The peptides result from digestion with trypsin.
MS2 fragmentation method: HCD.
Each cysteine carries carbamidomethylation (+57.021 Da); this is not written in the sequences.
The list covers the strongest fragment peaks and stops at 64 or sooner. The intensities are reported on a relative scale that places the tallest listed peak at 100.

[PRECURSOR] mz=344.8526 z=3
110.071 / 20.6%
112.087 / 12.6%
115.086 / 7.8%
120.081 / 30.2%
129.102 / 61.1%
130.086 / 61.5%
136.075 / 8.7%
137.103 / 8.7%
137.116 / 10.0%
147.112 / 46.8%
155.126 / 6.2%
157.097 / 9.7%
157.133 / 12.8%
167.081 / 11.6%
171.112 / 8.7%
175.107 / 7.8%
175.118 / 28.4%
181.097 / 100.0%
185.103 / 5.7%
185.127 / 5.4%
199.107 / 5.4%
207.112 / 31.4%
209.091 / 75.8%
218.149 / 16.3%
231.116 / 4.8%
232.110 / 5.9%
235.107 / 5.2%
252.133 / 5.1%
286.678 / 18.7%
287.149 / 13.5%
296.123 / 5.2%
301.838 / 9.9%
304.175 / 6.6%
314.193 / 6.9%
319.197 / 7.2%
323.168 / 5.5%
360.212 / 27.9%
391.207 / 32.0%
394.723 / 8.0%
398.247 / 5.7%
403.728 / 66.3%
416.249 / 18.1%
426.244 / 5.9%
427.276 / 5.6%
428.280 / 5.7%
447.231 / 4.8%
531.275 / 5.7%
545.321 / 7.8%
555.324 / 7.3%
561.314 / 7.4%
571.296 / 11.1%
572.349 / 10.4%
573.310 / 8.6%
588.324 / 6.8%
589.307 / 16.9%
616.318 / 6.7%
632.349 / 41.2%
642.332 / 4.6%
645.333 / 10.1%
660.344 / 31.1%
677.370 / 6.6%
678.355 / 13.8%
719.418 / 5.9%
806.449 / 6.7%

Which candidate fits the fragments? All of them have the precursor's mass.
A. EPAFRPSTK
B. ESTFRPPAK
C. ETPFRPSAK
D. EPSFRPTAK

Option D. Matched b and y ions: 3 for A, 2 for B, 2 for C and 10 for D.

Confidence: high
Interpreted peaks: Imm-R-17 (112.087), Imm-F (120.081), y1-18 (129.102), y1-17 (130.086), y1 (147.112), a2 (199.107), b2-18 (209.091), y2 (218.149), y5^2+ (286.678), b3-18 (296.123), y8^3+ (301.838), y3 (319.197), y6^2+ (360.212), internal SFR (391.207), y7-18^2+ (394.723), y7^2+ (403.728), y4 (416.249), internal RPTA (426.244), y5-17 (555.324), y5 (572.349), y6 (719.418), y7 (806.449)